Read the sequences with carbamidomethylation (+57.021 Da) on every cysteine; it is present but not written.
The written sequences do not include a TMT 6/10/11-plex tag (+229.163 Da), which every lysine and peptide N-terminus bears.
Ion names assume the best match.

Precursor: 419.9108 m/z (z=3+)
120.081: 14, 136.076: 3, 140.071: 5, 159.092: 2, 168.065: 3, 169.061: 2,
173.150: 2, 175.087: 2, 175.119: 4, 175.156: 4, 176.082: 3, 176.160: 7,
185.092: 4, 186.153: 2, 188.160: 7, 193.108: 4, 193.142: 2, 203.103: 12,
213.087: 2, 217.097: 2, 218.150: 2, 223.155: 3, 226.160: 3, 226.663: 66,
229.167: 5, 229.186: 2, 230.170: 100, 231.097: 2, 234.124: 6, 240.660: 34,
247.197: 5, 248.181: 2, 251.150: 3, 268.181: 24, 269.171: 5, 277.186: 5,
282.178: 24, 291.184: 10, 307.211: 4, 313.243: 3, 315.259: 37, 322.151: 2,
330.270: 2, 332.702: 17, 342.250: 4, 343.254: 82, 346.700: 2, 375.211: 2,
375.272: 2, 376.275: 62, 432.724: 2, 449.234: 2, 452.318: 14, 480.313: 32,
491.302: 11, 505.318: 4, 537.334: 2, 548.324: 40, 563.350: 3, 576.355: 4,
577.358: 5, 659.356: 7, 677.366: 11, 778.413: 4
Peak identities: [(203.103, "internal TE-CO"), (213.087, "internal TE-H2O"), (230.170, "cleaved tag"), (231.097, "internal TE"), (240.660, "b2++"), (282.178, "b3-H2O++"), (291.184, "b3++"), (315.259, "a1"), (343.254, "b1"), (346.700, "b4-H2O++"), (375.211, "b5-H2O++"), (376.275, "y1"), (432.724, "b6-H2O++"), (449.234, "y6-H2O++"), (452.318, "a2"), (480.313, "b2"), (491.302, "y2"), (548.324, "y3"), (563.350, "b3-H2O"), (659.356, "y4-H2O"), (677.366, "y4"), (778.413, "y5")]
Suggested sequence: LHTEGDK
Probability: 0.99
Theoretical neutral mass: 1256.7130 Da
Precursor mass error: -2.0 ppm
Intensity explained: 67%
Backbone bonds with an ion: 6 of 6
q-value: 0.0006
Species: Mus musculus
Order not shown by the fragments: none

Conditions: The sample analysed here came from Mus musculus. The protein sample was treated with trypsin for digestion. The measurements were made on Q Exactive HF.